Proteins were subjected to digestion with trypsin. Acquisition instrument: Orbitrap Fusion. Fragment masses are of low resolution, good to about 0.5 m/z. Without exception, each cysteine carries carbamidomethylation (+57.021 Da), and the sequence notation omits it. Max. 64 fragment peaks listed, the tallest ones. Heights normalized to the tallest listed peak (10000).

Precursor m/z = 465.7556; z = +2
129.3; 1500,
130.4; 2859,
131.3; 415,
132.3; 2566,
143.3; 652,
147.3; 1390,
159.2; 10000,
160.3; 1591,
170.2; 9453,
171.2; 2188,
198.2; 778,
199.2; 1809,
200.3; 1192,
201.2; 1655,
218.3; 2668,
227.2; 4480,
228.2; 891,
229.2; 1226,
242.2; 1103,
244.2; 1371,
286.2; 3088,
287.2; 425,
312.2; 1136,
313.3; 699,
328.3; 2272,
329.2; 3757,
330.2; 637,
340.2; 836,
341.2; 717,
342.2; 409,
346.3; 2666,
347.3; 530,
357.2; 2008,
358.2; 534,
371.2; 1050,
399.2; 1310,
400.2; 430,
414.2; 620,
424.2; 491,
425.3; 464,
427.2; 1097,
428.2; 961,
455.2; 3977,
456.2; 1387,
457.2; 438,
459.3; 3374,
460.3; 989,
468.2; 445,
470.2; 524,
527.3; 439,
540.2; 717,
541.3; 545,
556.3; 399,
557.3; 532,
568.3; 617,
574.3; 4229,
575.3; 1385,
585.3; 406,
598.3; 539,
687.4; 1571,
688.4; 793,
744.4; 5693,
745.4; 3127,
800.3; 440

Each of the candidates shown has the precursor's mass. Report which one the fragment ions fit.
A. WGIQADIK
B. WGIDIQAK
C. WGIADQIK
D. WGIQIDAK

Selected: B, WGIDIQAK. Compare the matched b and y ions: 8 for A, 11 for B, 8 for C and 9 for D.

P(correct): 99%
Annotation: y2-NH3 201.2; y2 218.3; b2 244.2; y3-H2O 328.3; a3 329.2; y3 346.3; b3 357.2; b3 M+1 358.2; y4 459.3; y4 M+1 460.3; y5-H2O 556.3; y5 574.3; y5 M+1 575.3; b5 585.3; y6 687.4; y6 M+1 688.4; y7 744.4; y7 M+1 745.4